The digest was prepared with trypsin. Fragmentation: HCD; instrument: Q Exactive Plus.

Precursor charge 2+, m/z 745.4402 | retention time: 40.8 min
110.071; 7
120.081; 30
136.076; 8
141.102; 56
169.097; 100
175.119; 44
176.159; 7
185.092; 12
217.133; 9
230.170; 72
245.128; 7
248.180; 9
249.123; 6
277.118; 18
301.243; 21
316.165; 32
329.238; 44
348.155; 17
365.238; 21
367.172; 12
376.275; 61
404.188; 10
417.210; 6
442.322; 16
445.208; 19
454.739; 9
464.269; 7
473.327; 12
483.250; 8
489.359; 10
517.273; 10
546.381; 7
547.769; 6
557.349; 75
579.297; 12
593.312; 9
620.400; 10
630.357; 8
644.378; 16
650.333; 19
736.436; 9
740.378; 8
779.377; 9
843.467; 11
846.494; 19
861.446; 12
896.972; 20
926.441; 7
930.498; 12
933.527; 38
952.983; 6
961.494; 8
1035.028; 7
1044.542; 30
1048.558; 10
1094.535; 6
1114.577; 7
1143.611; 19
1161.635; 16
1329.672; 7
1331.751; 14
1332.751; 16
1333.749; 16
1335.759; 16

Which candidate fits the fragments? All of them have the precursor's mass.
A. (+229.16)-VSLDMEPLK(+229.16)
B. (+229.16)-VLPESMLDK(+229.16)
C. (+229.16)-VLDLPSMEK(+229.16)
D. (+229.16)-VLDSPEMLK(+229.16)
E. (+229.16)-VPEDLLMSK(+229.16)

(+229.16)-VLDSPEMLK(+229.16), listed as D. Matched ions (b and y): 6 for A, 5 for B, 7 for C, 11 for D and 3 for E.

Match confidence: 99%
Assigned peaks: 557.35 (b3); 230.17 (tag ion); 376.28 (y1); 329.24 (b1); 933.53 (y6); 301.24 (a1); 846.49 (y5); 644.38 (b4); 442.32 (b2); 1161.64 (y8); 620.40 (y3); 489.36 (y2); 1048.56 (y7); 736.44 (precursor-H2O++)